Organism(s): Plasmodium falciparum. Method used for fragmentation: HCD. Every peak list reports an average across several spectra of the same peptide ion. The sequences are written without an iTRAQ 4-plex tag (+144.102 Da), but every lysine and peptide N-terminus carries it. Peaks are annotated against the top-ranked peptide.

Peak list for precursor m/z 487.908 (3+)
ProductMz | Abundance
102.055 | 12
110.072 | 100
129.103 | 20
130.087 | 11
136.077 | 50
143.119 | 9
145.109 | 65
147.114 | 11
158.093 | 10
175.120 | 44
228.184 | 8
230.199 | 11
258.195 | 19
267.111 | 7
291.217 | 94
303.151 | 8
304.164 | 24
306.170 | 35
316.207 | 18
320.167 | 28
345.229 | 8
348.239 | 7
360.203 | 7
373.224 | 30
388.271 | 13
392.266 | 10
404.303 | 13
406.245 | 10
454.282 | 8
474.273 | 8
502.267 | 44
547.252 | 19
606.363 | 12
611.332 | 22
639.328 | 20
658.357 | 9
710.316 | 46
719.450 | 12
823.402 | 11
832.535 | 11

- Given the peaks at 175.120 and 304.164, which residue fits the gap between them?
  Observed 129.044, residue mass 129.043, matched to glutamate (E).

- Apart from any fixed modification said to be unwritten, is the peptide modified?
  None to report.

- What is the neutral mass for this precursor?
  Neutral mass: 1460.702 Da; formula: (m/z − 1.00728) × 3.

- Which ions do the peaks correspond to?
  y(1) +R: 175.12
y(2) +E: 304.16
y(4) +NE: 547.25
y(5) +Y: 710.32
y(6) +I: 823.40
b(1) +I: 258.20
b(2) +D: 373.22
b(3) +E: 502.27
b(4) +H: 639.33
b(4)^2: 320.17
y(1)-NH3: 158.09
a(1): 230.20
a(2): 345.23
a(3): 474.27
a(4): 611.33
internal EH: 267.11
imm E: 102.06
imm H: 110.07
imm Y: 136.08
whole tag: 145.11

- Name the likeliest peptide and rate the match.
  IDEHIYNEER - almost certain